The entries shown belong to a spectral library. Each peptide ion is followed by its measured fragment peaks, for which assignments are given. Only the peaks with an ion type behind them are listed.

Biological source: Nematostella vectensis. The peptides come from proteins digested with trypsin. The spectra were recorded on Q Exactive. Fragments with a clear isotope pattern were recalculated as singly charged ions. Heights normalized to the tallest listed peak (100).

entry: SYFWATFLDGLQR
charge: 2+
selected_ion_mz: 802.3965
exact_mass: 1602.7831
peak_list:
- [120.081, 100, "immonium F"]
- [136.076, 63, "immonium Y"]
- [159.092, 33, "immonium W"]
- [175.119, 41, "y1"]
- [223.108, 28, "a2"]
- [251.103, 24, "b2"]
- [398.170, 14, "b3"]
- [473.283, 28, "y4"]
- [588.311, 12, "y5"]
- [701.396, 21, "y6"]
- [848.459, 15, "y7"]
- [949.506, 41, "y8"]
- [1020.545, 49, "y9"]
- [1206.630, 18, "y10"]
How sure: 0.99